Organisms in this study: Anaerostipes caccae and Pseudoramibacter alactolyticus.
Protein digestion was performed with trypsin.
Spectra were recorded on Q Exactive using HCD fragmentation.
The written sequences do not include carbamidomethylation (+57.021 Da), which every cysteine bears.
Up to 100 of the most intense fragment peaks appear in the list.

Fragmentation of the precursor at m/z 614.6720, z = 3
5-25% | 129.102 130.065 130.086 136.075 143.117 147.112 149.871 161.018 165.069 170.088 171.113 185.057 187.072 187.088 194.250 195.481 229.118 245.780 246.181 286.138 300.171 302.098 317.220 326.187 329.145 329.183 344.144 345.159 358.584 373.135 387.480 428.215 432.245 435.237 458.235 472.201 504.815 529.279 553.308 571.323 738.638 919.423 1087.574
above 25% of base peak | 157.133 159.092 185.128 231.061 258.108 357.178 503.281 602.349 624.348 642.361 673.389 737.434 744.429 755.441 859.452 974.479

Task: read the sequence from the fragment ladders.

For precursor m/z 614.6720 and charge 3+: neutral mass 1840.994 Da.

y-ion series, C-terminus onward, starting at 19.018 (water plus a proton):
y1 147.112: +128.094 = K
y2 246.181: +99.069 = V
y3 317.220: +71.039 = A
y4 432.245: +115.025 = D
y5 503.281: +71.036 = A
y6 602.349: +99.068 = V
y7 673.389: +71.040 = A
y8 744.429: +71.040 = A
y9 859.452: +115.023 = D
y10 974.479: +115.027 = D
y11 1087.574: +113.095 = L/I
Gap between the last y ion and the whole peptide (MH+): 754.43 = a stretch that the mass alone does not identify

b-ion series, N-terminus onward, starting at 1.007 (a proton):
b2 185.128: +184.121 = a gap that could be A + L/I
b(n) 642.361: +457.233 = a stretch that the mass alone does not identify
b(n) 755.441: +113.080 = L/I

These steps get as far as <184.121><457.233>LLDDAAVADAVK, leaving the gaps open. L is written for L/I.

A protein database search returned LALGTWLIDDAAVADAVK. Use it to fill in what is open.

Gap 184.121 -> LA (184.121)
Gap 457.233 -> LGTW (457.233)
Its calculated mass is 1840.993 Da, and the precursor gives 1840.994.

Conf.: 99%
Annotated peaks: {"129.102": "y1-H2O+", "130.086": "y1-NH3+", "143.117": "internal LG-CO", "147.112": "y1+", "157.133": "a2+", "159.092": "imm(W)", "171.113": "internal LG", "185.128": "b2+", "187.072": "internal DA", "229.118": "internal ID", "231.061": "internal DD", "246.181": "y2+", "258.108": "internal DAA", "286.138": "internal VAD", "300.171": "internal WL", "302.098": "internal DDA", "317.220": "y3+", "344.144": "internal IDD", "357.178": "internal DAAV", "373.135": "internal DDAA", "432.245": "y4+", "503.281": "y5+", "602.349": "y6+", "624.348": "b6-H2O+", "642.361": "b6+", "673.389": "y7+", "737.434": "b7-H2O+", "744.429": "y8+", "755.441": "b7+", "859.452": "y9+", "974.479": "y10+", "1087.574": "y11+"}